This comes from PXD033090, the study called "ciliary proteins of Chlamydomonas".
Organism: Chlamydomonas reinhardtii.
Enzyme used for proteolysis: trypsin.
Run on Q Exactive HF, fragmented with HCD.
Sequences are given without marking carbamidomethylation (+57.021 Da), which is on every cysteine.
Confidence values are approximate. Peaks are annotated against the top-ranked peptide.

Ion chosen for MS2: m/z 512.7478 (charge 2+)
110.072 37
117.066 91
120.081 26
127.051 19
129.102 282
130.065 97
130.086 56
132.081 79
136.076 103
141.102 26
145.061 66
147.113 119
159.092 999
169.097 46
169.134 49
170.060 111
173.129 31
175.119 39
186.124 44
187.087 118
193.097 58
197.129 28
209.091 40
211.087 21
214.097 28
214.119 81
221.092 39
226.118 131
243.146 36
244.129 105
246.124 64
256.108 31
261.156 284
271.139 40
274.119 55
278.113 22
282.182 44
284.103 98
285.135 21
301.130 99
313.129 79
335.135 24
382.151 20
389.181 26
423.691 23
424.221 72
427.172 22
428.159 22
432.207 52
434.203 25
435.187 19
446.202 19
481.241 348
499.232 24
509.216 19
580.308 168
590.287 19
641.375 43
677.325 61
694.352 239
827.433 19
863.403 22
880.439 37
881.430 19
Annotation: 147.113: y1 +K, 261.156: y2 +N, 424.221: y3 +Y, 481.241: y4 +G, 580.308: y5 +V, 694.352: y6 +N, 880.439: y7 +W, 145.061: b2 +GS, 129.102: y1-H2O, 130.086: y1-NH3, 243.146: y2-H2O, 244.129: y2-NH3, 677.325: y6-NH3, 863.403: y7-NH3, 432.207: y7-NH3++, 127.051: b2-H2O, 313.129: b3-H2O, 427.172: b4-H2O, 428.159: b4-NH3, 117.066: a2, 186.124: internal-NV-CO, 193.097: internal-GY-CO, 214.119: internal-NV, 221.092: internal-GY, 246.124: internal-SW-CO, 256.108: internal-SW-H2O, 271.139: internal-NVG, 274.119: internal-SW, 278.113: internal-YN, 301.130: internal-WN, 335.135: internal-GYN, 434.203: internal-NVGY, 136.076: imm. Y, 159.092: imm. W
Assignment: GSWNVGYNK (prob. 99%)
Modifications: none; Monoisotopic mass: 1023.4774 Da; Error: +3.6 ppm; Bond coverage: 7 of 8; Source protein: Outer dynein arm protein 1 (ODA1, A8JF70); Residues: 277-285; Species: Chlamydomonas reinhardtii; Precursor neutral mass: 1023.481 Da; Stretches of unproven order: G1-S2